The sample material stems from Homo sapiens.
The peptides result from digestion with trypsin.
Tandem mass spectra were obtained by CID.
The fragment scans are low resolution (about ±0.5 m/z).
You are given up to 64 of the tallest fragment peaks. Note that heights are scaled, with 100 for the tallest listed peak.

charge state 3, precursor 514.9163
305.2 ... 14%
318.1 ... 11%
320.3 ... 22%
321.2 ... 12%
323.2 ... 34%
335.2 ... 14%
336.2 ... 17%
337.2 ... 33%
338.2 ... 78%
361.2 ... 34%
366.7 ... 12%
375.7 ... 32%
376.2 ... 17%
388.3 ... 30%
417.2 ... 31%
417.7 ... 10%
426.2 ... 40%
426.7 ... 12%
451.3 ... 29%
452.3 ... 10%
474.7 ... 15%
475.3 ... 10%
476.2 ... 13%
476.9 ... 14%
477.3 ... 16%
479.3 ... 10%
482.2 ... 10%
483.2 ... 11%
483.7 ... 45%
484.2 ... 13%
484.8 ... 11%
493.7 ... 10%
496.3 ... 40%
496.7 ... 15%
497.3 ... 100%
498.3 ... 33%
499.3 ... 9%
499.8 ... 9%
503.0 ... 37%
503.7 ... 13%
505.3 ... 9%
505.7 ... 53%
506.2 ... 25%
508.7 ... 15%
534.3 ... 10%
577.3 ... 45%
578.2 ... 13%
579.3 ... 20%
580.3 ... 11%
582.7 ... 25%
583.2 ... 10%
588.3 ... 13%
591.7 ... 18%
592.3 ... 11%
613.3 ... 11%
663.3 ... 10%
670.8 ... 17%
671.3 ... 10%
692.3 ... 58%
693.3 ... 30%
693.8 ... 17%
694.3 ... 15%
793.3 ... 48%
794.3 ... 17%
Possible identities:
- DSDK[TMTpro]TDTDWR: 0.99
Explained intensity: 31%
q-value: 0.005
Source protein: Eukaryotic translation initiation factor 4B (EIF4B, P23588)
Residues: 191-200
Observed mass: 1541.727 Da
Stretches of unproven order: D1-S2, W9-R10
Interpreted peaks: 318.1: b(3), 361.2: y(2), 375.7: b(4)^2, 426.2: b(5)^2, 476.2: y(3), 483.7: b(6)^2, 534.3: b(7)^2, 577.3: y(4), 578.2: y(4) M+1, 591.7: b(8)^2, 613.3: y(7)^2, 670.8: y(8)^2, 692.3: y(5), 693.3: y(5) M+1, 793.3: y(6), 794.3: y(6) M+1